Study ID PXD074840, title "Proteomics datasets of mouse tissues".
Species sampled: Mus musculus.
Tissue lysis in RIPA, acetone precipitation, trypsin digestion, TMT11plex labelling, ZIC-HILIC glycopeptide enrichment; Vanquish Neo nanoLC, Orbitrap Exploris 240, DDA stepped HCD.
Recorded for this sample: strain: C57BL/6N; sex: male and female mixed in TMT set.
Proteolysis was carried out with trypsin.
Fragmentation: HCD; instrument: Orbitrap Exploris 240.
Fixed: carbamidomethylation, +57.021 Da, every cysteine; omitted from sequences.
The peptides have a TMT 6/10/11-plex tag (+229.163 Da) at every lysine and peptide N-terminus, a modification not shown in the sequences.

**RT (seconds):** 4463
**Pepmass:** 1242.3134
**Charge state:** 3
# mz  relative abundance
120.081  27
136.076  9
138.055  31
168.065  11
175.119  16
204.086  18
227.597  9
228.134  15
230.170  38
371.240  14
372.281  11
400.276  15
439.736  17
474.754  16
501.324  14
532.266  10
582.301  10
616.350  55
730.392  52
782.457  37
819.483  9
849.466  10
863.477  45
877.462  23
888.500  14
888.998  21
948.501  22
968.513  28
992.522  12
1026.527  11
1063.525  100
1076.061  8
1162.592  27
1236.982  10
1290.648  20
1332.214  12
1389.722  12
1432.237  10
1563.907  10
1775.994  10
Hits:
* GLTDNFADVQVSVVDCPDLTKEPFTFPVR (confidence 99%)
Modifications: only the fixed ones; Theoretical neutral mass: 3723.9224 Da; Precursor mass error: -1.1 ppm; Bonds covered: 17 of 28; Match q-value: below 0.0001; Protein match: Ester hydrolase C11orf54 homolog (Q91V76); Position in protein: 23-51; Order not shown by the fragments: G1-L2, S12-D15, P17-D18, L19-K21, P23-F26, P27-V28
Matched peaks:
- 120.081: F immonium
- 175.119: y1
- 228.134: internal-VQ
- 230.170: whole tag
- 371.240: y3
- 372.281: a2
- 400.276: b2
- 501.324: b3
- 616.350: b4
- 730.392: b5
- 782.457: y11 2+
- 849.466: a6
- 863.477: y7
- 877.462: b6
- 888.500: y13 2+
- 888.998: y13 2+ isotope
- 948.501: b7
- 968.513: y14 2+
- 992.522: y8
- 1063.525: b8
- 1162.592: b9
- 1290.648: b10
- 1389.722: b11
- 1563.907: y11
- 1775.994: y13